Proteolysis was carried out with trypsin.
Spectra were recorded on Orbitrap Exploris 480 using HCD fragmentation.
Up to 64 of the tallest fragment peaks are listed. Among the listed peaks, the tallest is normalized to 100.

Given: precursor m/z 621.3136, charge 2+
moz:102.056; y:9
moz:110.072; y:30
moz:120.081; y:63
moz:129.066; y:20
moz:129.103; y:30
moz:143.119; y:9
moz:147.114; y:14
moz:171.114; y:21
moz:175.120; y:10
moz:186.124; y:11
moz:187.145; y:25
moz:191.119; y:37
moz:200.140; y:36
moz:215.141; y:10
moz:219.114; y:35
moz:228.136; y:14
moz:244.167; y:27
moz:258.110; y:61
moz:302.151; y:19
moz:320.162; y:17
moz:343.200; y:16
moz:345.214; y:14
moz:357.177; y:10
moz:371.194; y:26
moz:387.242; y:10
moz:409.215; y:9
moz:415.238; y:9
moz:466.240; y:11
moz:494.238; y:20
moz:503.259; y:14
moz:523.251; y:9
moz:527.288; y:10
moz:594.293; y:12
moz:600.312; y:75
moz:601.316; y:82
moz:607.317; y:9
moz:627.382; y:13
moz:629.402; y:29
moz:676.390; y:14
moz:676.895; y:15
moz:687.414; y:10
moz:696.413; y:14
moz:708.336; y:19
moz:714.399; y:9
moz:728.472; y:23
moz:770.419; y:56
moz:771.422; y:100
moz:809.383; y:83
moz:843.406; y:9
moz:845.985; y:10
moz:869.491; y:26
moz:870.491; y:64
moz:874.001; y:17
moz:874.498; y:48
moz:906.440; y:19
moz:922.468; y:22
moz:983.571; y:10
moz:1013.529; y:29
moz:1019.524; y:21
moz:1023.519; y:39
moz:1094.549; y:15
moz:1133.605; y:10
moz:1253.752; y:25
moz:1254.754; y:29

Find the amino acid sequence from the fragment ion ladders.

The precursor at m/z 621.3136 with charge 2+ has a neutral mass of 1240.613 Da.

The y ions, taken from the C-terminus, build up from water plus a proton (19.018):
y1 147.114: +128.096 = K
y3 409.215: +262.101 = a mass that would fit D + F
y4 523.251: +114.036 = N
y5 594.293: +71.042 = A
y6 708.336: +114.043 = N
y7 809.383: +101.047 = T
y8 922.468: +113.085 = L/I
y9 1023.519: +101.051 = T
y10 1094.549: +71.030 = A
Beyond the last y ion, up to the whole peptide (MH+): 147.07 = F

b ladder, starting at 1.007 for a proton, read from the N-terminus:
b2 219.114: +218.107 = a mass that would fit A + F
b3 320.162: +101.048 = T

So far the sequence reads FATLTNAN[262.101]K, with masses in place of the unread parts. L stands for leucine or isoleucine, which have the same mass.

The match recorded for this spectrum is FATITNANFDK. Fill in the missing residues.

Gap 262.101 -> FD (262.095)
Whole peptide: calculated 1240.609 Da, measured 1240.613.

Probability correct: 99%
Explained peaks:
| m/z | ion |
|---|---|
| 120.081 | immonium F |
| 129.103 | y(1)-H2O |
| 147.114 | y(1) |
| 191.119 | a(2) |
| 219.114 | b(2) |
| 302.151 | b(3)-H2O |
| 320.162 | b(3) |
| 409.215 | y(3) |
| 415.238 | b(4)-H2O |
| 503.259 | y(9)-H2O++ |
| 523.251 | y(4) |
| 594.293 | y(5) |
| 708.336 | y(6) |
| 809.383 | y(7) |
| 922.468 | y(8) |
| 1023.519 | y(9) |
| 1094.549 | y(10) |